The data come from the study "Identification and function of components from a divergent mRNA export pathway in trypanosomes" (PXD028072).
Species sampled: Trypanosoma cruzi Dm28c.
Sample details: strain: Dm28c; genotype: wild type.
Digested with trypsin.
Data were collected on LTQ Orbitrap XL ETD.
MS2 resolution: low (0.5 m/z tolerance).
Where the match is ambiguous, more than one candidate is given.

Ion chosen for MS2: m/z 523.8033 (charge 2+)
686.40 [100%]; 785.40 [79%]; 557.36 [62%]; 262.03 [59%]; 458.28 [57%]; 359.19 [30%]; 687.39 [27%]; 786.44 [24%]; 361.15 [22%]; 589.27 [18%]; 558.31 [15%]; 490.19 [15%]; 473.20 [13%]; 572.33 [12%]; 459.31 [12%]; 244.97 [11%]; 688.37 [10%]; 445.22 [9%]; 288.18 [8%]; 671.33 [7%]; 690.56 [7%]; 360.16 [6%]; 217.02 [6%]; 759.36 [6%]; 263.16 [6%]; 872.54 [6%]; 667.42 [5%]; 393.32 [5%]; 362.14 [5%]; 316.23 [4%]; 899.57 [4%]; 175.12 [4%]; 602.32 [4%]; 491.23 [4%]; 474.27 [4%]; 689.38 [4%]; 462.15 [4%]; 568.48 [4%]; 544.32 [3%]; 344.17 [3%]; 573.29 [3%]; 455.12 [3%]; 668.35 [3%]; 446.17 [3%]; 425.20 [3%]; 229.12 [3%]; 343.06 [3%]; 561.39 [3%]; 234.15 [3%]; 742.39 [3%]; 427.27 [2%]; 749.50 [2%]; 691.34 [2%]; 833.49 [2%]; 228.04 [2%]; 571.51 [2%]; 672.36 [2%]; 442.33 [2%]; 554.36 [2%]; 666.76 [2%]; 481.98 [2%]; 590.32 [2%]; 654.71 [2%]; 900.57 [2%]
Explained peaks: 175.12: y1 +R | 288.18: y2 +I | 686.40: y5 +LEK[Formyl] | 785.40: y6 +V | 899.57: y8 +GG | 262.03: b3 +FGG | 361.15: b4 +V | 474.27: b5 +L | 759.36: b7 +EK[Formyl] | 872.54: b8 +I | 427.27: y3-NH3 | 343.06: b4-H2O | 742.39: b7-NH3 | 234.15: a3 | 362.14: b4+i | 687.39: y5+i | 786.44: y6+i | 900.57: y8+i
Candidate: FGGVLEK[Formyl]IR [highly likely]
Modified residues: formylation on K7 | Formula: C48H79N13O13 | Mass error: +0.0 ppm | Intensity explained: 48% | Source protein: Splicing factor 3a (TCDM_01410, V5DQL3) | Location: 2-10 | Taxon: Trypanosoma cruzi | Neutral mass: 1045.592 Da